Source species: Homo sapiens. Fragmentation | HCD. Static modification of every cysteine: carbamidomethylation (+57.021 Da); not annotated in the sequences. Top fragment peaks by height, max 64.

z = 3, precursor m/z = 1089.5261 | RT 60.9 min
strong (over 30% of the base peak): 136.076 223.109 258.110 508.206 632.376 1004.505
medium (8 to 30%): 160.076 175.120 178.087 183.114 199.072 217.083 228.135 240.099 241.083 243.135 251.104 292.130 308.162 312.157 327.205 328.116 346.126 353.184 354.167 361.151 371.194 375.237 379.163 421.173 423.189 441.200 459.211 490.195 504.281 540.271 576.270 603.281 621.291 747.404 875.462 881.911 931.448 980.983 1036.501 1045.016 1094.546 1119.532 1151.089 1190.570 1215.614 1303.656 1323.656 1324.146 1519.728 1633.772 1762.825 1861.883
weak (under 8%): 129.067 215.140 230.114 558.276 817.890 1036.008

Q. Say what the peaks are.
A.
m/z 136.076: imm. Y
m/z 175.120: y(1)+
m/z 199.072: int. SE-H2O
m/z 215.140: int. EL-CO
m/z 217.083: int. SE
m/z 223.109: a(2)+
m/z 228.135: int. VQ
m/z 230.114: int. QE-CO
m/z 240.099: int. QE-H2O
m/z 243.135: int. EL
m/z 251.104: b(2)+
m/z 258.110: int. QE
m/z 292.130: int. YQ
m/z 327.205: int. VQV
m/z 328.116: int. SEE-H2O
m/z 346.126: int. SEE
m/z 353.184: int. QEL-H2O
m/z 361.151: b(3)-H2O+
m/z 371.194: int. QEL
m/z 375.237: y(3)+
m/z 379.163: b(3)+
m/z 421.173: int. YQE
m/z 459.211: int. ELSE
m/z 490.195: b(4)-H2O+
m/z 504.281: y(4)+
m/z 508.206: b(4)+
m/z 603.281: b(5)-H2O+
m/z 621.291: b(5)+
m/z 632.376: y(5)+
m/z 747.404: y(6)+
m/z 875.462: y(7)+
m/z 881.911: y(15)++
m/z 931.448: y(16)++
m/z 980.983: y(17)++
m/z 1004.505: y(8)+
m/z 1036.008: y(18)-H2O++
m/z 1036.501: y(18)-NH3++
m/z 1045.016: y(18)++
m/z 1094.546: y(19)++
m/z 1119.532: y(9)+
m/z 1151.089: y(20)++
m/z 1190.570: y(10)+
m/z 1215.614: y(21)++
m/z 1303.656: y(11)+
m/z 1323.656: y(23)++
m/z 1324.146: y(23)++ iso1
m/z 1519.728: y(13)+
m/z 1762.825: y(15)+
m/z 1861.883: y(16)+

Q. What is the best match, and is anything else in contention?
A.
* SYQELSEELVQVVENSELADEQDKETVR, high

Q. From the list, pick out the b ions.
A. b2, b3, b4 and b5.

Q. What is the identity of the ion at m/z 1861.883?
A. You are looking at y(16)+ at m/z 1861.883, which corresponds to the last 16 residues (VENSELADEQDKETVR), charge 1+.

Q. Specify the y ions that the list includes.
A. y1, y3, y4, y5, y6, y7, y8, y9, y10, y11, y13, y15, y16, y17, y18, y19, y20, y21 and y23.

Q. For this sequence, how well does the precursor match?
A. Theoretical m/z 1089.5231; mass error +2.8 ppm.